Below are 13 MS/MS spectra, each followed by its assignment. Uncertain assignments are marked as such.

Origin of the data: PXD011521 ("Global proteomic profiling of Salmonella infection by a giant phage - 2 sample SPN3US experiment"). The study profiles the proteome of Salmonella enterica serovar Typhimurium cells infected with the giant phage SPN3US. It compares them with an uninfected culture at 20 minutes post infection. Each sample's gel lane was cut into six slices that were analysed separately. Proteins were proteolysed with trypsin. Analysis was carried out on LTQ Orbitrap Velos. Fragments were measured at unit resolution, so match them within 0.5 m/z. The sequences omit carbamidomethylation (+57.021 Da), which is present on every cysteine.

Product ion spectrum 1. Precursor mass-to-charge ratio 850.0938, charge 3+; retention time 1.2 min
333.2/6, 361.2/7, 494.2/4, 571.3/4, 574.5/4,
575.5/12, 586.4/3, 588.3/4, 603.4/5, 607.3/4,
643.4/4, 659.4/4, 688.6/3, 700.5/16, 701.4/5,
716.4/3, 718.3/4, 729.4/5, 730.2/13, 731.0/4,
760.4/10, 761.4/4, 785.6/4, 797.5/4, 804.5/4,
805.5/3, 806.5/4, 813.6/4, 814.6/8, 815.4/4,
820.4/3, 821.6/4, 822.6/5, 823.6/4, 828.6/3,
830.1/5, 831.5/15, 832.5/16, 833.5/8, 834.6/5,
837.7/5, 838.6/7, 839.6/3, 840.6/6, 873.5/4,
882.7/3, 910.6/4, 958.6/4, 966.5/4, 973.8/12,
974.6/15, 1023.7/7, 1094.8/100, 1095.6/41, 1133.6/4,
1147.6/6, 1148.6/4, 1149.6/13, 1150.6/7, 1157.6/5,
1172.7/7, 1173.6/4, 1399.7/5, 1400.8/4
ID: IELSSAQQTDVNLP(ox)YITADATGPK
Reliability: 40%
Not ruled out: n/a
Fragment ions:
- 588.3: y6
- 659.4: y7
- 760.4: y8
- 873.5: y9
- 1149.6: y11
- 575.5: y11^2
- 910.6: y17^2
- 974.6: y18^2
- 729.4: b7
- 958.6: b9
- 1172.7: b11
- 1399.7: b13
- 700.5: b13^2
- 571.3: y6-NH3
- 730.2: y14-NH3^2
- 761.4: y8+i
- 1150.6: y11+i
- 1173.6: b11+i
- 1400.8: b13+i

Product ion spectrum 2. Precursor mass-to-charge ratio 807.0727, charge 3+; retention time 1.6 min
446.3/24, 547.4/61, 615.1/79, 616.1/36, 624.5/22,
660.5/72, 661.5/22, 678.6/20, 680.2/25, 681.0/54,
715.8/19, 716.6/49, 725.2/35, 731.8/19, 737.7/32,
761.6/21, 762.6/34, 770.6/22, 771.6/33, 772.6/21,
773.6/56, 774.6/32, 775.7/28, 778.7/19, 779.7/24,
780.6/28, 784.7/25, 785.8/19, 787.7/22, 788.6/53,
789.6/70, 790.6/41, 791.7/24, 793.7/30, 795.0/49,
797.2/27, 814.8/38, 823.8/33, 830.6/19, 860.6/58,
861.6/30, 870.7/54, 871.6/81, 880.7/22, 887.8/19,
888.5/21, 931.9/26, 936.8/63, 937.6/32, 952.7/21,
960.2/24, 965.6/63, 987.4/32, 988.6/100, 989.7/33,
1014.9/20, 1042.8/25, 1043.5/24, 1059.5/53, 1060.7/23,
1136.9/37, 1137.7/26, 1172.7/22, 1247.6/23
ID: AN(deam)DAAGDGTTTATVLAQSIITEGLK
Reliability: 80%
Not ruled out: n/a
Fragment ions:
- 446.3: y4
- 547.4: y5
- 660.5: y6
- 773.6: y7
- 860.6: y8
- 988.6: y9
- 1172.7: y11
- 960.2: y19^2
- 1247.6: b14
- 624.5: b14^2
- 681.0: b15^2
- 716.6: b16^2
- 780.6: b17^2
- 880.7: b19^2
- 936.8: b20^2
- 987.4: b21^2
- 1136.9: b24^2
- 771.6: b17-H2O^2
- 871.6: b19-H2O^2
- 823.8: y16^2 or b18^2
- 1059.5: y22^2 or y10
- 661.5: y6+i
- 774.6: y7+i
- 861.6: y8+i
- 989.7: y9+i

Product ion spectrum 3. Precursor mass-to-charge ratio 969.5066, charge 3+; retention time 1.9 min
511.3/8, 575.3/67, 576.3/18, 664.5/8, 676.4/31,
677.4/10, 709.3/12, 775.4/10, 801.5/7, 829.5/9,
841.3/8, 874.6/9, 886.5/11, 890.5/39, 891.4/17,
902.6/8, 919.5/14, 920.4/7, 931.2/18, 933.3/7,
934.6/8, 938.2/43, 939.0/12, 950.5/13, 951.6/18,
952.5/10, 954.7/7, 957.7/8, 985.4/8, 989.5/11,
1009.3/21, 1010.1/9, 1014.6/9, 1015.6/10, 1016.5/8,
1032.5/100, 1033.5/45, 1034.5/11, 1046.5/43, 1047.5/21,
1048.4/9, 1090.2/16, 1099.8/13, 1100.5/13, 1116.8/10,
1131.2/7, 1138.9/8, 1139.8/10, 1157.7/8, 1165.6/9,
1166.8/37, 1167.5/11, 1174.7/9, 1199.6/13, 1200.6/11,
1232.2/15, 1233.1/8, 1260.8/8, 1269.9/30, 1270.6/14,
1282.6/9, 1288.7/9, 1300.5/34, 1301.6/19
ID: (ac)-LNVPENPIIPFIEGDGIGVDVTPAM(ox)LK
Reliability: 25%
Not ruled out: (ac)-LNVPENPIIPFIEGDGIGVDVTP(ox)AMLK - 5%
Too few site-determining ions to place the modification firmly.
Fragment ions under the best match:
- 575.3: y5
- 676.4: y6
- 775.4: y7
- 890.5: y8
- 989.5: y9
- 1046.5: y10
- 938.2: y18^2
- 1099.8: y21^2
- 1269.9: y24^2
- 709.3: b6
- 919.5: b8
- 1032.5: b9
- 874.6: b16^2
- 931.2: b17^2
- 1009.3: b19^2
- 1166.8: b22^2
- 1014.6: b9-H2O
- 1015.6: b9-NH3
- 950.5: b18-H2O^2
- 1157.7: b22-H2O^2
- 576.3: y5+i
- 677.4: y6+i
- 891.4: y8+i
- 920.4: b8+i
- 1016.5: b9-NH3+i
- 1033.5: b9+i
- 1047.5: y10+i

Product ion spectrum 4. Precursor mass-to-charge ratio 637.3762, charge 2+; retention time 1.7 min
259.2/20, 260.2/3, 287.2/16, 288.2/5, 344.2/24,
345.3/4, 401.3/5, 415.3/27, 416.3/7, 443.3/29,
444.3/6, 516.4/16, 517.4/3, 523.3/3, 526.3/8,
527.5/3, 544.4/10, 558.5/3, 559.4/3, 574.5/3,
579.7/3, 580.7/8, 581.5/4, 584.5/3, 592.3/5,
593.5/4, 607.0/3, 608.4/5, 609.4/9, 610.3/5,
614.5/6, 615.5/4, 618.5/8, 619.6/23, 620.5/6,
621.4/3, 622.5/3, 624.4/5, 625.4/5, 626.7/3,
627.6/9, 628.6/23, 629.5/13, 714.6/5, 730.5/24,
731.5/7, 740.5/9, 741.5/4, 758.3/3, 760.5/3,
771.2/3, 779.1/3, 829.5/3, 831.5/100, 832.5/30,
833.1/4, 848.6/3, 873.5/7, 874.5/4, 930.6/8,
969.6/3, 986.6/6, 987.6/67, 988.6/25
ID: (+26)-LFGVTTLDIIR
Reliability: 70%
Not ruled out: n/a
Fragment ions:
- 288.2: y2
- 401.3: y3
- 516.4: y4
- 629.5: y5
- 730.5: y6
- 831.5: y7
- 930.6: y8
- 987.6: y9
- 287.2: b2
- 344.2: b3
- 443.3: b4
- 544.4: b5
- 873.5: b8
- 986.6: b9
- 969.6: y9-H2O
- 526.3: b5-H2O
- 740.5: b7-H2O
- 259.2: a2
- 415.3: a4
- 628.6: precursor-H2O^2
- 444.3: b4+i
- 517.4: y4+i
- 527.5: b5-H2O+i
- 731.5: y6+i
- 741.5: b7-H2O+i
- 832.5: y7+i
- 874.5: b8+i
- 988.6: y9+i

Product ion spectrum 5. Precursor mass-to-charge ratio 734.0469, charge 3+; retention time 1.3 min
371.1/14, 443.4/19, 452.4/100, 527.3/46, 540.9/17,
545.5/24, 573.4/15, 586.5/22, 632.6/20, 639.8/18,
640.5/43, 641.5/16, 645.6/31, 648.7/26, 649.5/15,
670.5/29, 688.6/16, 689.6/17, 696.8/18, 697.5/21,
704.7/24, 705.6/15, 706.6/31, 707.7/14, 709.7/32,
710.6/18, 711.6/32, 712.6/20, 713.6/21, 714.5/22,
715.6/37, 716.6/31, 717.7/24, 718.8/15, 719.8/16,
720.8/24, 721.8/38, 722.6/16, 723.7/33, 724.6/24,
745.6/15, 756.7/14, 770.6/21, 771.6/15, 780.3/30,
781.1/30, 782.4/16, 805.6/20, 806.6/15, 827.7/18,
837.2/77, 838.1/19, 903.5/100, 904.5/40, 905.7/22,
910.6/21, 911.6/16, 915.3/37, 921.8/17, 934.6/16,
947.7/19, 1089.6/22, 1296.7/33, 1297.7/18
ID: GEAIGVIAAQSIGEPGTQLTMR via the M+1 peak
Reliability: 70%
Not ruled out: GEAIGVIAAQ(deam)SIGEPGTQLTMR - 15%
Fragment ions under the best match:
- 903.5: y8
- 452.4: y8^2
- 1089.6: y10
- 545.5: y10^2
- 645.6: y12^2
- 709.7: y13^2
- 780.3: y15^2
- 837.2: y16^2
- 915.3: y18^2
- 371.1: b4
- 527.3: b6
- 640.5: b7
- 711.6: b8
- 782.4: b9
- 910.6: b10
- 1296.7: b14
- 697.5: b15^2
- 947.7: b20^2
- 688.6: b15-H2O^2
- 641.5: b7+i
- 904.5: y8+i
- 1297.7: b14+i

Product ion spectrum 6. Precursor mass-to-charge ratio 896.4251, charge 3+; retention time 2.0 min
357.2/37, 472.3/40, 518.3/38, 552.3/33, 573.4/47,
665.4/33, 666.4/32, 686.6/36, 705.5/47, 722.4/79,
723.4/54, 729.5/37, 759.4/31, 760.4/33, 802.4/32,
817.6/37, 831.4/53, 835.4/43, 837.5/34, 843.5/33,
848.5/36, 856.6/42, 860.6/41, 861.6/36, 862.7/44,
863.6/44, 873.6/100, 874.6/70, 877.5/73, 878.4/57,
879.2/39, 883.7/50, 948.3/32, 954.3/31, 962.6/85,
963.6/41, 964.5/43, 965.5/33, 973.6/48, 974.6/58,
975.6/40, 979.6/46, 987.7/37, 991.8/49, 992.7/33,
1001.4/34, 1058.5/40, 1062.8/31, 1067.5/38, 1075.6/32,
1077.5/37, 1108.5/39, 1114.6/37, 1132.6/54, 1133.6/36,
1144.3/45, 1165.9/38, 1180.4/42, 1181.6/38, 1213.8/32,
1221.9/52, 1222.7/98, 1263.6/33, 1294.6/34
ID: SALQYAASVAGLMITTECM(ox)VTDLPK via the M+1 peak
Reliability: 40%
Not ruled out: n/a
Fragment ions:
- 357.2: y3
- 472.3: y4
- 573.4: y5
- 979.6: y8
- 1108.5: y9
- 948.3: y17^2
- 991.8: y18^2
- 1062.8: y20^2
- 1144.3: y21^2
- 705.5: b7
- 962.6: b10
- 1132.6: b12
- 1263.6: b13
- 1165.9: b22^2
- 963.6: b10+i
- 1133.6: b12+i

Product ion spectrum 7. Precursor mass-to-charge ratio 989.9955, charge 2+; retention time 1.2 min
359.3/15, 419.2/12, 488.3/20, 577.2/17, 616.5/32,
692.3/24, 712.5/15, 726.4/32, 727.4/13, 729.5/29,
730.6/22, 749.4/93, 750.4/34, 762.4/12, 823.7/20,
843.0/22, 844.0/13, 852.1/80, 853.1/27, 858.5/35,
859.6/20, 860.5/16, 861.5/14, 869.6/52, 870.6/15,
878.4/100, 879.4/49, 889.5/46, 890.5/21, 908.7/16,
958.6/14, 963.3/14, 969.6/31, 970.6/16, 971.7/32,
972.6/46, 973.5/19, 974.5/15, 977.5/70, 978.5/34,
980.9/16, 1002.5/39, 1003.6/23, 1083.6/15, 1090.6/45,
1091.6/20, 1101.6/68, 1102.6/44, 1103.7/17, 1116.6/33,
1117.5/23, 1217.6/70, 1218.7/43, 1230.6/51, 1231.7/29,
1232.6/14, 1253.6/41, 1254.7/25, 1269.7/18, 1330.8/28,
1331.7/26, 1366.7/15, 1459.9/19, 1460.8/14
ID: YLGGEELTEEEIKQ(deam)ALR
Reliability: 98%
Not ruled out: n/a
Fragment ions:
- 359.3: y3
- 488.3: y4
- 616.5: y5
- 729.5: y6
- 858.5: y7
- 1116.6: y9
- 1217.6: y10
- 1330.8: y11
- 1459.9: y12
- 823.7: y14^2
- 852.1: y15^2
- 908.7: y16^2
- 762.4: b7
- 712.5: y6-NH3
- 980.9: precursor-H2O^2
- 859.6: y7+i
- 1117.5: y9+i
- 1218.7: y10+i
- 1331.7: y11+i
- 1460.8: y12+i

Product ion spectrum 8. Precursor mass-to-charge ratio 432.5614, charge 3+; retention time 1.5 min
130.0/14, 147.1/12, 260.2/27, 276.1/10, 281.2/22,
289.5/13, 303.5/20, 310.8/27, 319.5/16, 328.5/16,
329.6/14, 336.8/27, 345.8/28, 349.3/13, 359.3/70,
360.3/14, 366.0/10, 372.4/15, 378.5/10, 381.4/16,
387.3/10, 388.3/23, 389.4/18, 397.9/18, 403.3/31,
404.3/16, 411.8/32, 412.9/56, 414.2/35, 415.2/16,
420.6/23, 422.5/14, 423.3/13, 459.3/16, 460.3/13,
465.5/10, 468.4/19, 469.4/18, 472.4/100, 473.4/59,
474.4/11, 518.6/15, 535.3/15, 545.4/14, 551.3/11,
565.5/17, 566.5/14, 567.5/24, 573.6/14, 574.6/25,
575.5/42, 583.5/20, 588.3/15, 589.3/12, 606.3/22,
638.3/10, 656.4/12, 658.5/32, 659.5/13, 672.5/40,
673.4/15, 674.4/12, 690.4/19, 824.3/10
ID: FGSGWAW(diox)LVLK
Reliability: 90%
Not ruled out: n/a
Fragment ions:
- 147.1: y1
- 260.2: y2
- 359.3: y3
- 472.4: y4
- 690.4: y5
- 345.8: y5^2
- 381.4: y6^2
- 349.3: b4
- 535.3: b5
- 606.3: b6
- 824.3: b7
- 412.9: b7^2
- 575.5: b10^2
- 588.3: b6-H2O
- 360.3: y3+i

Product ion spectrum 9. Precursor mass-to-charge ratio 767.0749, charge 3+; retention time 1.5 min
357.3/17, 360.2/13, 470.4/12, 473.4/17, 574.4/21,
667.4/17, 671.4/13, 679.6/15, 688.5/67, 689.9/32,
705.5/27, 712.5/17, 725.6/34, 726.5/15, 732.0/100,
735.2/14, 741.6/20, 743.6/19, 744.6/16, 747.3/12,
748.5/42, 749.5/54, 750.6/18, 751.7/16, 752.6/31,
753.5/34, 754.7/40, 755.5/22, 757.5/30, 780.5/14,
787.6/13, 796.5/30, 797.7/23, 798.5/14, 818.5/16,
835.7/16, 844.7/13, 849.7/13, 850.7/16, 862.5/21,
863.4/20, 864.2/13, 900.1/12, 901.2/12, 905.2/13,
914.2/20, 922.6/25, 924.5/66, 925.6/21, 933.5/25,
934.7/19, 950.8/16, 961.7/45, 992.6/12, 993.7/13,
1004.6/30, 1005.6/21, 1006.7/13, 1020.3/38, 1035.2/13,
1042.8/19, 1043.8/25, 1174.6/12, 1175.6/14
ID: VLAEQALAQPTTDE(me)LMTLVNK
Reliability: 80%
Not ruled out: VLAEQALAQPTTD(me)ELMTLVNK - 5%
Too few site-determining ions to place the modification firmly.
Fragment ions under the best match:
- 360.2: y3
- 473.4: y4
- 574.4: y5
- 705.5: y6
- 818.5: y7
- 961.7: y8
- 688.5: y12^2
- 752.6: y13^2
- 844.7: y15^2
- 725.6: b7
- 796.5: b8
- 924.5: b9
- 741.6: b14^2
- 914.2: b17^2
- 1020.3: b19^2
- 905.2: b17-H2O^2
- 726.5: b7+i
- 925.6: b9+i

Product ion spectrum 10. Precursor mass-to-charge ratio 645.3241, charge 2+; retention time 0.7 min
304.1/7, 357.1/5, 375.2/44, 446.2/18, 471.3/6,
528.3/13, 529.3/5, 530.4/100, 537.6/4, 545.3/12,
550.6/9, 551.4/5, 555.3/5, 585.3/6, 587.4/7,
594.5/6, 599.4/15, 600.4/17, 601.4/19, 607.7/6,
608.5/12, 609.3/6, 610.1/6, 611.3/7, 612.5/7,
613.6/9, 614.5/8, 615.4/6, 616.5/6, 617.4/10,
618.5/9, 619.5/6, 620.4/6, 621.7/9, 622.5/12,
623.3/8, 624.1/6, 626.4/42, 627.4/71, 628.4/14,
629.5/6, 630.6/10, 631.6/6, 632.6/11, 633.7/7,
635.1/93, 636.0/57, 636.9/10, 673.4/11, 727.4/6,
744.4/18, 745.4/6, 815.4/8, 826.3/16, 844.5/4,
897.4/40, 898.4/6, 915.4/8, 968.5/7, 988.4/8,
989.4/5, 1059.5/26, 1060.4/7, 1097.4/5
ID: (ac)-STPFAAQVAAER
Reliability: 60%
Not ruled out: n/a
Fragment ions:
- 304.1: y2
- 375.2: y3
- 446.2: y4
- 545.3: y5
- 673.4: y6
- 744.4: y7
- 815.4: y8
- 1059.5: y10
- 530.4: y10^2
- 617.4: b6
- 745.4: b7
- 844.5: b8
- 915.4: b9
- 357.1: y3-H2O
- 826.3: b8-H2O
- 897.4: b9-H2O
- 968.5: b10-H2O
- 528.3: b5-H2O or y5-NH3
- 1060.4: y10+i

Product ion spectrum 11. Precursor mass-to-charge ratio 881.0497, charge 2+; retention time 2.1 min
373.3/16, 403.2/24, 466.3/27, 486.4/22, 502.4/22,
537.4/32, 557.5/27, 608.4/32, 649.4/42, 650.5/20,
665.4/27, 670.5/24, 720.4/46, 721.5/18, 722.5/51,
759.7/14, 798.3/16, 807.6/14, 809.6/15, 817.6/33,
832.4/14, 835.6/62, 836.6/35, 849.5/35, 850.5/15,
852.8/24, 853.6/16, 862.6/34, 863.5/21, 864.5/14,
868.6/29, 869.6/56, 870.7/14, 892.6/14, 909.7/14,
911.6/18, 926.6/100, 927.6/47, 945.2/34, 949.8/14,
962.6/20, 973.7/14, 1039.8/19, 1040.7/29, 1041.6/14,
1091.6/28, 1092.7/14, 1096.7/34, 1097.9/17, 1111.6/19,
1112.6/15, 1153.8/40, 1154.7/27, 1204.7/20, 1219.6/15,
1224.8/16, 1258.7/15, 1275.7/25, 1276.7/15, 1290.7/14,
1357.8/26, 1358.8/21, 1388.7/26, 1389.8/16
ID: (+26)-VAVLGAAGGIGQALALLLK
Reliability: 90%
Not ruled out: n/a
Fragment ions:
- 373.3: y3
- 486.4: y4
- 557.5: y5
- 670.5: y6
- 869.6: y8
- 926.6: y9
- 1039.8: y10
- 1096.7: y11
- 1153.8: y12
- 1224.8: y13
- 466.3: b5
- 537.4: b6
- 608.4: b7
- 665.4: b8
- 722.5: b9
- 835.6: b10
- 892.6: b11
- 1091.6: b13
- 1204.7: b14
- 1275.7: b15
- 1388.7: b16
- 817.6: b10-H2O
- 1258.7: b15-NH3
- 836.6: b10+i
- 870.7: y8+i
- 927.6: y9+i
- 1092.7: b13+i
- 1097.9: y11+i
- 1154.7: y12+i
- 1276.7: b15+i
- 1389.8: b16+i

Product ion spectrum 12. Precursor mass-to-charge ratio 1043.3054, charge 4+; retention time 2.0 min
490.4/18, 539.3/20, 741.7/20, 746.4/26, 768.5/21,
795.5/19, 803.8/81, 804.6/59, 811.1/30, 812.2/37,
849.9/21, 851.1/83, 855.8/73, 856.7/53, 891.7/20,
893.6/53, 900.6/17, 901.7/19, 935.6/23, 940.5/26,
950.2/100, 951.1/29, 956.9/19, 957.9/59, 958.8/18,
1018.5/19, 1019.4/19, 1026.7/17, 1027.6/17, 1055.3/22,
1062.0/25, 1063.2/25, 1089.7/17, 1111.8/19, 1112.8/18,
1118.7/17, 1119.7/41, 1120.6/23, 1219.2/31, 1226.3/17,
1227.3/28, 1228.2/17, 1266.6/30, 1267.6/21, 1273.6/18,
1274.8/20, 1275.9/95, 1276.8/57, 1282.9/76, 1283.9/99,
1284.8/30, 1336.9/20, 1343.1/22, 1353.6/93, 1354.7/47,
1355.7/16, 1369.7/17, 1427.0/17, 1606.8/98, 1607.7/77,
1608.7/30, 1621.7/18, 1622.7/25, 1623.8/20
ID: no confident match

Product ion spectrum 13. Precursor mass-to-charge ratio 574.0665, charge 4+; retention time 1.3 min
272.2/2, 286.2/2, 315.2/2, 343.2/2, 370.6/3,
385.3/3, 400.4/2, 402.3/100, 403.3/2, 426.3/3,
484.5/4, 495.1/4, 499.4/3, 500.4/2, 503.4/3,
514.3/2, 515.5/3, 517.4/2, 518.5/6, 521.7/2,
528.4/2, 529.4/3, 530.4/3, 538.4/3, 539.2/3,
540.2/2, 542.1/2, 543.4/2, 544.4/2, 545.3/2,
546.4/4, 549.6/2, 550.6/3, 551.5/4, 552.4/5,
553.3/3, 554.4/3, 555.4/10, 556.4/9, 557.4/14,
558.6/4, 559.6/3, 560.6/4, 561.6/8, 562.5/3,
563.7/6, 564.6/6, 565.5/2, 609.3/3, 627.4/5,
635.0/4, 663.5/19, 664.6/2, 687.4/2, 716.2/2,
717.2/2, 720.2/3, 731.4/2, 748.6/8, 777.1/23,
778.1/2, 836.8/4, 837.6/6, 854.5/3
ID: IGAAIGSGIGGLGLIEENHSSLVK via the M+1 peak
Reliability: 90%
Not ruled out: n/a
Fragment ions:
- 663.5: y12^2
- 777.1: y15^2
- 426.3: b5
- 627.4: b8
- 854.5: b11